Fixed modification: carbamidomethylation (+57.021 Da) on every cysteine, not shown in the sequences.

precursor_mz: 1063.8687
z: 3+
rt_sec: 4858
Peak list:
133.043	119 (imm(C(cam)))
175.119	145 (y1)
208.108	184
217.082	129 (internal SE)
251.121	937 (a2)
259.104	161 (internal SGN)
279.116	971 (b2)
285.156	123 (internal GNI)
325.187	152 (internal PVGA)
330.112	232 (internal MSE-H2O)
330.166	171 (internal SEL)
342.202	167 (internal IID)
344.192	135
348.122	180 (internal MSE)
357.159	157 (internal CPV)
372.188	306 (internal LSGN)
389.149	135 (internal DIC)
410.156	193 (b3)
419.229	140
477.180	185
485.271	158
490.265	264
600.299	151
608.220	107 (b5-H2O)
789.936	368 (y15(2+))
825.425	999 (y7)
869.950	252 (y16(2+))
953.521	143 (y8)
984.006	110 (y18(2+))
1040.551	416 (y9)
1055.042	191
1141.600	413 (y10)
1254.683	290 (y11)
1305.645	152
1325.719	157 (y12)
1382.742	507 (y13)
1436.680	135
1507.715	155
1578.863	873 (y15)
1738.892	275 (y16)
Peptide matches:
1. MFMSELSGNIIDICPVGALTSKPYAFTAR (0.90)
PTMs: only the fixed ones
Formula: C142H225N35O42S3
Calculated mass: 3188.5708 Da
Precursor mass error: +4.2 ppm
Matched intensity: 83%
From protein: NADH-ubiquinone oxidoreductase 75 kDa subunit, mitochondrial (NDUFS1, P28331)
Organism: Homo sapiens
Residues the ladder does not order: M1-F2, S4-I11, D12-I13, P15-V16, P23-A28

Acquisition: This sample is of Homo sapiens origin. Sample details: clinical group: histologically normal; time: adult; material: frontal cortex; extract: basic reversed-phase peptide fractionation; method: basic reversed-phase fractionation, LTQ Orbitrap Elite; fraction: 10. Proteins were digested with trypsin. Precursors were fragmented using HCD.